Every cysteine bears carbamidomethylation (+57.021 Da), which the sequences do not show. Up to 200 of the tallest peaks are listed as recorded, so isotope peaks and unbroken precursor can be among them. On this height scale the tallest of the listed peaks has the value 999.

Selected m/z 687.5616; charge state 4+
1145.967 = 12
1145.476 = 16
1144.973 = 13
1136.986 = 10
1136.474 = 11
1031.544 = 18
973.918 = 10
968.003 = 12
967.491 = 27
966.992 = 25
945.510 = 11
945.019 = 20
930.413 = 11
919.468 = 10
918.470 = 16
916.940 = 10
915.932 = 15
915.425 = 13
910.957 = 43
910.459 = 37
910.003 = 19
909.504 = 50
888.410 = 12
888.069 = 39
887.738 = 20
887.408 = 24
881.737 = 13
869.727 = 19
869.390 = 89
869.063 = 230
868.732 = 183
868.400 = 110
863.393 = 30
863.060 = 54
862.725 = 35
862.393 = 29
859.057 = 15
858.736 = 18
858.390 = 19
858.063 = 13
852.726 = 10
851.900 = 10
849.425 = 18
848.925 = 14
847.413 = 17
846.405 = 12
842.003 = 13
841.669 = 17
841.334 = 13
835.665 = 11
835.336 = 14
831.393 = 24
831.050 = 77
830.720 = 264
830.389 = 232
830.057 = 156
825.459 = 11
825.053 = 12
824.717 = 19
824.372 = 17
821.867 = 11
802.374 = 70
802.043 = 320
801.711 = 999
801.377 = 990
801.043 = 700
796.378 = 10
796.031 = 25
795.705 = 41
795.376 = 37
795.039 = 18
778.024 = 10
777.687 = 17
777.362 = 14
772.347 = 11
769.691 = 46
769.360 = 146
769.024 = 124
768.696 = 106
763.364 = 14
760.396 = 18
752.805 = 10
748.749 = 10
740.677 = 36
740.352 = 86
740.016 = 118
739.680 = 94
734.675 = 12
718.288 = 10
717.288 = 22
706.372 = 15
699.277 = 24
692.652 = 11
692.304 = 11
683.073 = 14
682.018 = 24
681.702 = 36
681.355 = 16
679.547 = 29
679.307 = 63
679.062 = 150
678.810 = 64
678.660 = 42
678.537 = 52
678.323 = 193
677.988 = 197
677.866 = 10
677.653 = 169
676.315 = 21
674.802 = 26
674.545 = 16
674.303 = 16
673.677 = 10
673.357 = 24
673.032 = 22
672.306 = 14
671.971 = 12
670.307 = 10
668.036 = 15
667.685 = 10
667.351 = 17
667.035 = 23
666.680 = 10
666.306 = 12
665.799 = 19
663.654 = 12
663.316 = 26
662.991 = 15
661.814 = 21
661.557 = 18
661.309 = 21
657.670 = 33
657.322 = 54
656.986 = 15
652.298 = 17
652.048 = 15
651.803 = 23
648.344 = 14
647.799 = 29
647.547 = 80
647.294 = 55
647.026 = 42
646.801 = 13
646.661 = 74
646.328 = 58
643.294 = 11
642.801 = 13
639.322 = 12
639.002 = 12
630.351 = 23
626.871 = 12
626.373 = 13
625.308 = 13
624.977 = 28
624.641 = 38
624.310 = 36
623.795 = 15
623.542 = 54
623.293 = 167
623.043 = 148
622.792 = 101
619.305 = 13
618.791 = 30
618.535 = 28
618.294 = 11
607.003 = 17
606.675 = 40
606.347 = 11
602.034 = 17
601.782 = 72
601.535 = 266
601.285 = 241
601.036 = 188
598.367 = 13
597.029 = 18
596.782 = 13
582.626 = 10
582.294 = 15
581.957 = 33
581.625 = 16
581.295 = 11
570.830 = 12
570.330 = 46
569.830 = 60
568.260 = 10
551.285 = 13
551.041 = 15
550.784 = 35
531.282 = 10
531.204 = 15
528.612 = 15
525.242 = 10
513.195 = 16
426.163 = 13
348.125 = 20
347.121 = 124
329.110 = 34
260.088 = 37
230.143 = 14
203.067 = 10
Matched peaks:
230.143 → y3^2
260.088 → b3
329.110 → b4-H2O
347.121 → b4
348.125 → b4 13C
426.163 → b5-H2O
513.195 → b6-H2O
531.204 → b6
569.830 → y9^2
570.330 → y9^2 13C
570.830 → y9^2 13C2
581.625 → y14^3
581.957 → y14^3 13C
582.294 → y14^3 13C2
582.626 → y14^3 13C3
622.792 → y20^4
623.043 → y20^4 13C
623.293 → y20^4 13C2
623.542 → y20^4 13C3
624.310 → y15^3
624.641 → y15^3 13C
624.977 → y15^3 13C2
625.308 → y15^3 13C3
626.373 → y10^2
626.871 → y10^2 13C
667.351 → y5-H2O
677.653 → y16^3
677.988 → y16^3 13C
678.323 → y16^3 13C2
678.660 → y16^3 13C3
683.073 → precursor-H2O^4
699.277 → b7-H2O
706.372 → y11^2
717.288 → b7
718.288 → b7 13C
739.680 → y17^3
740.016 → y17^3 13C
740.352 → y17^3 13C2
768.696 → y18^3
769.024 → y18^3 13C
769.360 → y18^3 13C2
769.691 → y18^3 13C3
801.043 → y19^3
801.377 → y19^3 13C
801.711 → y19^3 13C2
802.043 → y19^3 13C3
830.057 → y20^3
830.389 → y20^3 13C
830.720 → y20^3 13C2
831.050 → y20^3 13C3
868.400 → y21^3
868.732 → y21^3 13C
869.063 → y21^3 13C2
869.390 → y21^3 13C3
887.408 → y22^3
887.738 → y22^3 13C
888.069 → y22^3 13C2
888.410 → y22^3 13C3
1136.474 → b20-NH3^2
1144.973 → b20^2
1145.476 → b20^2 13C
Plausible peptides:
1) SGDSPSWCQCGNCLPSRLPEQRR, very high, 99%
Molecular formula: C110H175N39O38S3
Source protein: P2X purinoceptor 7 (P2rx7, Q9Z1M0)
Observed mass: 2746.217 Da
Order not fixed by the main ion series: C10-N12, P15-E20, Q21-R23

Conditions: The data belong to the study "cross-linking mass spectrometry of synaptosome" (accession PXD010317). Source organism: Mus musculus. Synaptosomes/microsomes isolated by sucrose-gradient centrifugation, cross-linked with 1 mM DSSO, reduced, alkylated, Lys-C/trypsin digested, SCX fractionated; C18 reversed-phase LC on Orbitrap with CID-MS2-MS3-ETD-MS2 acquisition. Recorded for this sample: run type: fraction series; strain: C57BL/6; material: cerebellum; extract: synaptosome fraction; treatment: DSSO cross-linking; fraction: SCX fraction 19. Enzymatic digestion was performed using trypsin. Data were collected with CID fragmentation on LTQ Orbitrap Elite.